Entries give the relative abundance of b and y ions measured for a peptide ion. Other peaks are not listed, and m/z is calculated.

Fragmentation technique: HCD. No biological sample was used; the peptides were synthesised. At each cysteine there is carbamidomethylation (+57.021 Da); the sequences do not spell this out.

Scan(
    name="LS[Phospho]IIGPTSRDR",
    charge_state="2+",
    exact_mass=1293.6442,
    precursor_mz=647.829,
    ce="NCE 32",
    data=[(175.119, 1.00, "y1"), (366.193, 0.13, "y6++"), (394.704, 0.56, "y7++"), (451.246, 0.34, "y8++"), (507.788, 0.30, "y9++"), (731.379, 0.17, "y6"), (788.401, 0.49, "y7"), (901.485, 0.18, "y8")]
)

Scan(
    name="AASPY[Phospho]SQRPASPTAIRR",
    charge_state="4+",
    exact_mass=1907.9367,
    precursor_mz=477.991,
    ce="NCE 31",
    data=[(143.081, 0.15, "b2"), (175.119, 0.07, "y1"), (230.114, 0.04, "b3"), (357.224, 0.04, "y6++"), (400.741, 0.02, "y7++"), (447.257, 0.06, "y12+++"), (484.785, 0.12, "y9++"), (528.266, 0.22, "y13+++"), (560.617, 1.00, "y14+++"), (562.836, 0.02, "y10++"), (589.628, 0.69, "y15+++"), (613.307, 0.03, "y16+++"), (670.381, 0.03, "y12++"), (791.896, 0.03, "y13++"), (840.422, 0.02, "y14++")]
)

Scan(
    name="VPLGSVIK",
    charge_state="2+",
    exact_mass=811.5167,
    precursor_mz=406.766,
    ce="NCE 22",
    data=[(147.113, 0.02, "y1"), (197.128, 0.05, "b2"), (357.231, 1.00, "y7++"), (503.319, 0.05, "y5"), (616.403, 0.11, "y6"), (713.456, 0.11, "y7")]
)

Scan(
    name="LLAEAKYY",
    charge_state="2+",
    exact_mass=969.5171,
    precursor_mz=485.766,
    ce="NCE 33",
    data=[(182.081, 0.15, "y1"), (227.175, 1.00, "b2"), (298.213, 0.11, "b3"), (345.145, 0.32, "y2"), (427.255, 0.02, "b4"), (429.224, 0.02, "y7++"), (473.239, 0.54, "y3"), (544.277, 0.49, "y4"), (626.387, 0.02, "b6"), (673.319, 0.26, "y5"), (744.356, 0.79, "y6"), (789.451, 0.04, "b7"), (857.440, 0.17, "y7")]
)

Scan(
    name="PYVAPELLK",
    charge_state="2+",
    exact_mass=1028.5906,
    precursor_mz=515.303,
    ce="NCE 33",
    data=[(147.113, 0.17, "y1"), (260.197, 0.14, "y2"), (261.123, 0.84, "b2"), (360.192, 0.24, "b3"), (373.281, 0.18, "y3"), (431.229, 0.13, "b4"), (502.324, 0.04, "y4"), (599.376, 0.88, "y5"), (657.324, 0.11, "b6"), (670.413, 0.70, "y6"), (769.482, 1.00, "y7"), (932.545, 0.60, "y8")]
)

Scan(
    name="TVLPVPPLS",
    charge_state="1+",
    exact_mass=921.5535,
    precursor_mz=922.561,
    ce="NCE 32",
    data=[(201.123, 0.05, "b2"), (314.207, 0.04, "b3"), (316.187, 0.07, "y3"), (411.260, 0.06, "b4"), (413.239, 1.00, "y4"), (510.329, 0.02, "b5"), (609.361, 0.04, "y6"), (722.445, 0.03, "y7")]
)

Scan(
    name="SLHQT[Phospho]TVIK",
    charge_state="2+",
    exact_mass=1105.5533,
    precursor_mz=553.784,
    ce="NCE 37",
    data=[(147.113, 1.00, "y1"), (201.123, 0.12, "b2"), (260.197, 0.58, "y2"), (338.182, 0.57, "b3"), (359.265, 0.07, "y3"), (453.726, 0.28, "y7++"), (460.313, 0.14, "y4"), (466.241, 0.18, "b4"), (647.255, 0.09, "b5"), (748.303, 0.05, "b6"), (769.386, 0.04, "y6"), (847.371, 0.05, "b7"), (906.444, 0.07, "y7")]
)

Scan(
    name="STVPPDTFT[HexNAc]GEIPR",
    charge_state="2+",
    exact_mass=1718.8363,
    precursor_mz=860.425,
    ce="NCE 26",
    data=[(189.087, 0.01, "b2"), (272.172, 0.01, "y2"), (716.851, 1.00, "y11++"), (766.386, 0.02, "y12++"), (1335.643, 0.03, "y10"), (1432.695, 0.06, "y11")]
)

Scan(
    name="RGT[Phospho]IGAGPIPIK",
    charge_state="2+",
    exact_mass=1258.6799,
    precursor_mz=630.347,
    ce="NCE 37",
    data=[(147.113, 0.48, "y1"), (214.130, 0.08, "b2"), (260.197, 0.19, "y2"), (318.647, 0.02, "b6++"), (347.158, 0.02, "b7++"), (357.250, 1.00, "y3"), (395.144, 0.09, "b3"), (395.684, 0.03, "b8++"), (470.334, 0.02, "y4"), (508.228, 0.02, "b4"), (565.249, 0.06, "b5"), (624.408, 0.02, "y6"), (636.286, 0.10, "b6"), (693.308, 0.58, "b7"), (752.466, 0.04, "y8"), (790.361, 0.02, "b8"), (865.551, 0.05, "y9"), (903.445, 0.46, "b9"), (1113.582, 0.02, "b11")]
)

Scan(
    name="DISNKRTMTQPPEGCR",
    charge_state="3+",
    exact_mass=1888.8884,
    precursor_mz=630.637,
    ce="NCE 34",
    data=[(175.119, 0.15, "y1"), (229.118, 0.20, "b2"), (309.637, 0.15, "y5++"), (316.150, 0.04, "b3"), (358.163, 0.80, "y6++"), (392.171, 0.16, "y3"), (473.742, 0.02, "b8++"), (521.214, 0.07, "y4"), (524.266, 0.04, "b9++"), (588.296, 0.12, "b10++"), (618.266, 0.69, "y5"), (636.822, 0.06, "b11++"), (666.811, 0.08, "y11++"), (714.389, 0.02, "b6"), (715.319, 1.00, "y6"), (730.858, 0.08, "y12++"), (787.880, 0.14, "y13++"), (831.396, 0.78, "y14++"), (843.378, 0.05, "y7"), (944.425, 0.05, "y8"), (946.477, 0.08, "b8"), (1047.525, 0.03, "b9"), (1175.584, 0.12, "b10")]
)

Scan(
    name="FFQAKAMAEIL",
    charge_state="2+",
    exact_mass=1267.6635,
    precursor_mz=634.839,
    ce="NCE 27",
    data=[(132.102, 0.15, "y1"), (245.186, 0.22, "y2"), (295.144, 0.10, "b2"), (423.203, 0.06, "b3"), (448.228, 0.04, "b8++"), (494.240, 0.04, "b4"), (512.750, 0.17, "b9++"), (569.292, 0.03, "b10++"), (693.372, 0.03, "b6"), (824.412, 0.06, "b7"), (846.475, 0.09, "y8"), (895.449, 0.08, "b8"), (974.534, 0.14, "y9"), (1024.492, 1.00, "b9"), (1137.576, 0.14, "b10")]
)

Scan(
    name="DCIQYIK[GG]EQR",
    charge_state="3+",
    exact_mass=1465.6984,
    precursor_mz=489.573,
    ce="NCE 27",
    data=[(175.119, 0.10, "y1"), (276.065, 0.66, "b2"), (303.178, 0.26, "y2"), (337.683, 0.39, "y4++"), (389.149, 0.16, "b3"), (394.225, 0.28, "y5++"), (432.220, 0.59, "y3"), (475.756, 0.32, "y6++"), (517.208, 0.25, "b4"), (539.786, 0.20, "y7++"), (596.328, 0.32, "y8++"), (674.358, 1.00, "y4"), (676.343, 0.05, "y9++"), (680.271, 0.32, "b5"), (787.442, 0.25, "y5"), (793.355, 0.05, "b6"), (950.505, 0.52, "y6"), (1078.564, 0.04, "y7")]
)